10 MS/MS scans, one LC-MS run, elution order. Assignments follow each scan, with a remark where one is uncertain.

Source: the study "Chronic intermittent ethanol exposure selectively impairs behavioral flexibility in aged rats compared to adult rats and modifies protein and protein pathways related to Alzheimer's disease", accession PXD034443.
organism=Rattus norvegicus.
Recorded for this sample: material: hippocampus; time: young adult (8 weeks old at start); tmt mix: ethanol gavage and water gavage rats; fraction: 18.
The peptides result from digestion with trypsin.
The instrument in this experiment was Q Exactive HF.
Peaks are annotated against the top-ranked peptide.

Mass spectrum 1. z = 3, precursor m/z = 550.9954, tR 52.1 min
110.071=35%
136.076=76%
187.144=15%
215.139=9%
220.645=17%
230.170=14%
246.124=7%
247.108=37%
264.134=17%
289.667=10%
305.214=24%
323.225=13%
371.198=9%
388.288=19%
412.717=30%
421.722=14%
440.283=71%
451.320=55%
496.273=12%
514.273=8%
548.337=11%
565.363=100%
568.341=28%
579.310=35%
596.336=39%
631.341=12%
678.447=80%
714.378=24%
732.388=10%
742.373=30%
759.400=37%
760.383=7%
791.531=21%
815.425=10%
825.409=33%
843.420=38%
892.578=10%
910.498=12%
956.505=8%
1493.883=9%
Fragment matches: 451.320 y1 | 565.363 y2 | 678.447 y3 | 791.531 y4 | 892.578 y5 | 596.336 b2 | 759.400 b3 | 548.337 y2-NH3 | 579.310 b2-NH3 | 742.373 b3-NH3 | 843.420 b4-NH3 | 956.505 b5-NH3 | 568.341 a2 | 187.144 internal TL-CO | 215.139 internal TL | 136.076 immonium Y | 305.214 cleaved tag
Candidate peptides:
- [TMTpro]-QYYTLLNK[TMTpro] 99%
Theoretical neutral mass: 1649.9638 Da
Explained intensity: 59%

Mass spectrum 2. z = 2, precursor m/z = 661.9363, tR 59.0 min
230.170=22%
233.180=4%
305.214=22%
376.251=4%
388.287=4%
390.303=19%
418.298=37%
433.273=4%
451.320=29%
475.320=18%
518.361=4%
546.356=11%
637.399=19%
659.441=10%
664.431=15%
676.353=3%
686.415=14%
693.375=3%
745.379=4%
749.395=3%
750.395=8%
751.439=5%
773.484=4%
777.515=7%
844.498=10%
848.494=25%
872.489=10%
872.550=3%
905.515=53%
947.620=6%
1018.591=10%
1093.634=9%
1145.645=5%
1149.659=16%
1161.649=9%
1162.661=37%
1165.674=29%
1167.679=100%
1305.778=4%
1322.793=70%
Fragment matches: 451.320 y1 | 664.431 y4 | 777.515 y5 | 947.620 y7 | 376.251 b1 | 433.273 b2 | 546.356 b3 | 659.441 b4 | 773.484 b6 | 872.550 b7 | 518.361 a3 | 305.214 cleaved tag
Candidate peptides:
- [TMTpro]-AGLIGGVK[TMTpro] 90%
Theoretical neutral mass: 1321.8579 Da
Explained intensity: 18%

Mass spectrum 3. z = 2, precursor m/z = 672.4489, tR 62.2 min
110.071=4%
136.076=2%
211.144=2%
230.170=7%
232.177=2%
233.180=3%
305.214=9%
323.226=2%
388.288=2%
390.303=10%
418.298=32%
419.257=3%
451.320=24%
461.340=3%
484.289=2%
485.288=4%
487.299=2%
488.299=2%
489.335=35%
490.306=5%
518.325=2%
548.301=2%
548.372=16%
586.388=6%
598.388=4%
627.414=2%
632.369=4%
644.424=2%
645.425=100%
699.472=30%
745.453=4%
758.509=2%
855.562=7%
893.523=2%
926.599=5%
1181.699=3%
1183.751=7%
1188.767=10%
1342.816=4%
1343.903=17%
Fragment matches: 451.320 y1 | 548.372 y2 | 645.425 y3 | 758.509 y4 | 855.562 y5 | 926.599 y6 | 418.298 b1 | 489.335 b2 | 586.388 b3 | 699.472 b4 | 627.414 y3-H2O | 390.303 a1 | 461.340 a2 | 211.144 internal PI | 305.214 cleaved tag
Candidate peptides:
- [TMTpro]-LAPIPPK[TMTpro] 99%
Theoretical neutral mass: 1342.8834 Da
Explained intensity: 74%

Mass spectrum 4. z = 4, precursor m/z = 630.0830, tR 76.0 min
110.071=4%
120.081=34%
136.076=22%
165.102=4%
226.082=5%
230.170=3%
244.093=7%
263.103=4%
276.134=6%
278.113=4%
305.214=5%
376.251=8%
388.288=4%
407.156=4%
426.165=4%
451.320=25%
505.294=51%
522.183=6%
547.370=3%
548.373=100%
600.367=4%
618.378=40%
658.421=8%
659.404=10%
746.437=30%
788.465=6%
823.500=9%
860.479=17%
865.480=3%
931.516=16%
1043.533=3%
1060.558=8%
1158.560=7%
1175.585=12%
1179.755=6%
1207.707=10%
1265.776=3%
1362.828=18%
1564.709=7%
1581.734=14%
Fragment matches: 451.320 y1 | 548.373 y2 | 823.500 y4 | 376.251 b1 | 505.294 b2 | 618.378 b3 | 746.437 b4 | 860.479 b5 | 931.516 b6 | 1060.558 b7 | 1175.585 b8 | 1581.734 b11 | 658.421 y3-H2O | 659.404 y3-NH3 | 600.367 b3-H2O | 1043.533 b7-NH3 | 1158.560 b8-NH3 | 1564.709 b11-NH3 | 226.082 internal NE-H2O | 244.093 internal NE | 276.134 internal FQ | 278.113 internal YN | 407.156 internal YNE | 522.183 internal EDYN | 120.081 immonium F | 136.076 immonium Y | 305.214 cleaved tag
Candidate peptides:
- [TMTpro]-AEIQNAEDYNEIFQPK[TMTpro] 99%
Theoretical neutral mass: 2516.3044 Da
Explained intensity: 87%

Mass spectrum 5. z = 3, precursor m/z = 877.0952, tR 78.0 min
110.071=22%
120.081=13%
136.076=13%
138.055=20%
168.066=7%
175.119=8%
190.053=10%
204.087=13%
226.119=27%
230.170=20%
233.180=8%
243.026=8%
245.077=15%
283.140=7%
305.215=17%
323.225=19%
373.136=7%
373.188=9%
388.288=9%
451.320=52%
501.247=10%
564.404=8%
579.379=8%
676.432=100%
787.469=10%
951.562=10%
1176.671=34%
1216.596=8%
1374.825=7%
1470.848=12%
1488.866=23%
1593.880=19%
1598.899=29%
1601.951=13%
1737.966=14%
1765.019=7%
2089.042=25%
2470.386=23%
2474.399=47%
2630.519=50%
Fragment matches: 451.320 y1 | 579.379 y2 | 676.432 y3 | 951.562 y5 | 1176.671 y7 | 190.053 b1 | 787.469 y4-NH3 | 283.140 internal PQG | 373.136 internal DEQ | 373.188 internal PQF | 501.247 internal PQFQ | 120.081 immonium F | 305.215 cleaved tag
Candidate peptides:
- [Acetyl]-M[Oxidation]DEQPQGMQGPPVPQFQPQK[TMTpro] 70%
- [Acetyl]-MDEQPQGM[Oxidation]QGPPVPQFQPQK[TMTpro] 15%

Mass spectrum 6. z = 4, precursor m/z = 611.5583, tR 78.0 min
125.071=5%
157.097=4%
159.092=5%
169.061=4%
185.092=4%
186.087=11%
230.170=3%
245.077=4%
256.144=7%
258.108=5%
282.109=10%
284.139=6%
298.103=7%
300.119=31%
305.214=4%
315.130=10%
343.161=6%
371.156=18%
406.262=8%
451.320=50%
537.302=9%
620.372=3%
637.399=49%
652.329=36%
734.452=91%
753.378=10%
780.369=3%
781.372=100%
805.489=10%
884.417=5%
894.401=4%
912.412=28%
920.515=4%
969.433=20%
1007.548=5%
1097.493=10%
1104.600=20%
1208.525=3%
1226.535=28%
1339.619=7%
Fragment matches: 451.320 y1 | 637.399 y2 | 734.452 y3 | 805.489 y4 | 920.515 y5 | 1007.548 y6 | 1104.600 y7 | 406.262 b1 | 537.302 b2 | 652.329 b3 | 781.372 b4 | 912.412 b5 | 969.433 b6 | 1097.493 b7 | 1226.535 b8 | 1339.619 b9 | 620.372 y2-NH3 | 894.401 b5-H2O | 1208.525 b8-H2O | 753.378 a4 | 884.417 a5 | 157.097 internal PS-CO | 185.092 internal PS | 186.087 internal GQ | 245.077 internal DE | 256.144 internal PW-CO | 258.108 internal QE | 282.109 internal PSD-H2O | 284.139 internal PW | 300.119 internal PSD | 315.130 internal GQE | 371.156 internal PSDA | 159.092 immonium W | 305.214 cleaved tag
Candidate peptides:
- [TMTpro]-TMDEMGQEIPSDAPWK[TMTpro] 99%
Theoretical neutral mass: 2442.2056 Da
Explained intensity: 96%

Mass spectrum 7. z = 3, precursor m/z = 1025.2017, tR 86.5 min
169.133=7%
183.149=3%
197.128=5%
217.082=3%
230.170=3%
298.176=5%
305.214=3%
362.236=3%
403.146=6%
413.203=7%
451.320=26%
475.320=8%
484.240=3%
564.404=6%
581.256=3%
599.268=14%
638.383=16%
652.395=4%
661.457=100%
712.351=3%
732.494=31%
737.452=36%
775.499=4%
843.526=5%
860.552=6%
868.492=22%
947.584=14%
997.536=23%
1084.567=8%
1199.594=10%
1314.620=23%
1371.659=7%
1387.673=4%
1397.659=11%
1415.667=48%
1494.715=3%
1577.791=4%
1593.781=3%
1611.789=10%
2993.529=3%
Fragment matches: 451.320 y1 | 564.404 y2 | 661.457 y3 | 732.494 y4 | 860.552 y5 | 947.584 y6 | 362.236 b1 | 475.320 b2 | 638.383 b3 | 737.452 b4 | 868.492 b5 | 997.536 b6 | 1084.567 b7 | 1199.594 b8 | 1314.620 b9 | 1415.667 b10 | 1611.789 b12 | 843.526 y5-NH3 | 1397.659 b10-H2O | 1494.715 b11-H2O | 1593.781 b12-H2O | 1387.673 a10 | 169.133 internal PV-CO | 197.128 internal PV | 217.082 internal ES | 298.176 internal TPV | 403.146 internal TDAD | 413.203 internal DTPV | 484.240 internal PVTDA | 599.268 internal PVTDAD | 305.214 cleaved tag
Candidate peptides:
- [TMTpro]-GIYVMESDDTPVTDADLSQAPIK[TMTpro] 99%
Theoretical neutral mass: 3072.5822 Da
Explained intensity: 93%

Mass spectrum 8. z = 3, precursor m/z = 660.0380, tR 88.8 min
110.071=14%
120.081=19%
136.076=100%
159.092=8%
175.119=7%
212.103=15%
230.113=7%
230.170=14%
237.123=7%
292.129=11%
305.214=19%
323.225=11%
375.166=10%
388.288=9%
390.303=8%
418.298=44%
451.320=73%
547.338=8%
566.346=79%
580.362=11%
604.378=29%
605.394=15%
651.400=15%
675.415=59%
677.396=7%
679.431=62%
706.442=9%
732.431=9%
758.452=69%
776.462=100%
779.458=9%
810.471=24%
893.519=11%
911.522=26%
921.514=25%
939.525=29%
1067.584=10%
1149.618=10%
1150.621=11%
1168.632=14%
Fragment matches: 451.320 y1 | 566.346 y2 | 679.431 y3 | 810.471 y4 | 911.522 y5 | 418.298 b1 | 604.378 b2 | 675.415 b3 | 776.462 b4 | 939.525 b5 | 1067.584 b6 | 1168.632 b7 | 758.452 b4-H2O | 921.514 b5-H2O | 1150.621 b7-H2O | 390.303 a1 | 212.103 internal QT-H2O | 230.113 internal QT | 292.129 internal YQ | 136.076 immonium Y | 159.092 immonium W | 305.214 cleaved tag
Candidate peptides:
- [TMTpro]-IWATYQTMLDK[TMTpro] 99%
Theoretical neutral mass: 1977.0891 Da
Explained intensity: 81%

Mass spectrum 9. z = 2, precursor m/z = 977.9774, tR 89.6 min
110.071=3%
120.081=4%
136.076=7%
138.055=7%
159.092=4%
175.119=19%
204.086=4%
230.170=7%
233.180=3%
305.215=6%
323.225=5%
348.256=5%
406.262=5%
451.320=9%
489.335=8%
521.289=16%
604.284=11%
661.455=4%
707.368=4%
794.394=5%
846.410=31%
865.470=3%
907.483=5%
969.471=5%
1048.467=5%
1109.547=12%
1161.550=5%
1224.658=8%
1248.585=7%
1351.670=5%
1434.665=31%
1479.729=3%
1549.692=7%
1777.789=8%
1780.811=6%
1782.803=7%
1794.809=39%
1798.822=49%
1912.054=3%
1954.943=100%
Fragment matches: 175.119 y1 | 604.284 y4 | 846.410 y6 | 1048.467 y8 | 1161.550 y9 | 1248.585 y10 | 1434.665 y11 | 1549.692 y12 | 406.262 b1 | 521.289 b2 | 707.368 b3 | 794.394 b4 | 907.483 b5 | 1109.547 b7 | 1351.670 b9 | 1479.729 b10 | 969.471 parent-NH3++ | 1954.943 parent | 159.092 immonium W | 305.215 cleaved tag
Candidate peptides:
- [TMTpro]-TDWSLSDLEQWDR 99%
Theoretical neutral mass: 1953.9393 Da
Explained intensity: 60%

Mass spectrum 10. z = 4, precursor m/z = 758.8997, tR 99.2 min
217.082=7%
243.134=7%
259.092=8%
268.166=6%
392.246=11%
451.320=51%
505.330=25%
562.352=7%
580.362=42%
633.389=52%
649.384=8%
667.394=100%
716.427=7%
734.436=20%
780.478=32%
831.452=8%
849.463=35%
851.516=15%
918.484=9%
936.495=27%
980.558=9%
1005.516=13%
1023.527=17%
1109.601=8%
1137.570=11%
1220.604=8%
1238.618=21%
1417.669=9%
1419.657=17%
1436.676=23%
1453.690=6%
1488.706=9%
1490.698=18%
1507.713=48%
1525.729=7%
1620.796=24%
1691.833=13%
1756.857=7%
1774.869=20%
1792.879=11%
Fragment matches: 451.320 y1 | 580.362 y2 | 667.394 y3 | 780.478 y4 | 851.516 y5 | 980.558 y6 | 1109.601 y7 | 392.246 b1 | 505.330 b2 | 633.389 b3 | 734.436 b4 | 849.463 b5 | 936.495 b6 | 1023.527 b7 | 1137.570 b8 | 1238.618 b9 | 1525.729 b12 | 562.352 y2-H2O | 649.384 y3-H2O | 716.427 b4-H2O | 831.452 b5-H2O | 918.484 b6-H2O | 1220.604 b9-H2O | 1436.676 b11-H2O | 1507.713 b12-H2O | 1620.796 b13-H2O | 1691.833 b14-H2O | 1792.879 b15-H2O | 217.082 internal TD | 243.134 internal LE | 259.092 internal EE
Candidate peptides:
- [TMTpro]-SLQTDSSNTDTALATLEEALSEK[TMTpro] 99%
Theoretical neutral mass: 3031.5694 Da
Explained intensity: 87%